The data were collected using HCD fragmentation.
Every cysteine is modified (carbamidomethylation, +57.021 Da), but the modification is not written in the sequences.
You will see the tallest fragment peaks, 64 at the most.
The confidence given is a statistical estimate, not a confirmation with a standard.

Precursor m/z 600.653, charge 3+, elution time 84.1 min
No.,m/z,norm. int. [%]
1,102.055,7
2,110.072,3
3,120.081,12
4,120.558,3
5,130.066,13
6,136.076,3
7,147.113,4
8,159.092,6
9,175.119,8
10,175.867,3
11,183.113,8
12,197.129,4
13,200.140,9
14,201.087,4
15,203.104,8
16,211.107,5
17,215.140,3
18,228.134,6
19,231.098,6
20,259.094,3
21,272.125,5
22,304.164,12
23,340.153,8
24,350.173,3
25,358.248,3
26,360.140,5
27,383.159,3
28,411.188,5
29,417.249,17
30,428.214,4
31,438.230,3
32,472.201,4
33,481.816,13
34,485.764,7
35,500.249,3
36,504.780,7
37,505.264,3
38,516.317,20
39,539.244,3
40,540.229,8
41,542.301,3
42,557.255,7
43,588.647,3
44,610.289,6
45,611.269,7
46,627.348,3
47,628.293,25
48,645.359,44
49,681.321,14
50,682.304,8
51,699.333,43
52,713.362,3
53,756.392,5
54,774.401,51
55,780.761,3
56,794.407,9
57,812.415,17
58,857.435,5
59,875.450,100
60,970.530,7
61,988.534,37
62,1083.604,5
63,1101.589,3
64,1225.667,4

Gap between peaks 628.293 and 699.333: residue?
They sit 71.040 apart, and that matches alanine (A) (residue mass 71.037).

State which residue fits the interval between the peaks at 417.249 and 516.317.
For a gap of 99.068, the match is valine (V), with residue mass 99.068.

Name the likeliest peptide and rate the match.
  QVEAEAALLTEEVLER: 99%

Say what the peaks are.
102.06: immonium E, 175.12: y1, 197.13: internal LT-H2O, 200.14: a2, 201.09: internal EA, 203.10: internal TE-CO, 211.11: b2-NH3, 215.14: internal LT, 228.13: b2, 231.10: internal TE, 259.09: internal EE, 272.13: internal AEA, 304.16: y2, 340.15: b3-NH3, 360.14: internal TEE, 411.19: b4-NH3, 417.25: y3, 428.21: b4, 438.23: y7++, 485.76: y8-H2O++, 516.32: y4, 539.24: b5-H2O, 540.23: b5-NH3, 542.30: y9-H2O++, 557.26: b5, 610.29: b6-H2O, 611.27: b6-NH3, 627.35: y5-H2O, 628.29: b6, 645.36: y5, 681.32: b7-H2O, 682.30: b7-NH3, 699.33: b7, 756.39: y6-H2O, 774.40: y6, 794.41: b8-H2O, 812.42: b8, 857.44: y7-H2O, 875.45: y7, 970.53: y8-H2O, 988.53: y8, 1083.60: y9-H2O, 1225.67: y11-H2O

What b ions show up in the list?
b2, b4, b5, b6, b7 and b8.

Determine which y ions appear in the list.
y1, y2, y3, y4, y5, y6, y7 and y8.

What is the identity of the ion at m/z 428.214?
m/z 428.214 is due to b4, that is, the first 4 residues (QVEA), charge 1+.

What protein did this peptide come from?
A-kinase anchor protein 12 (AKAP12, Q02952), residues 924 to 939.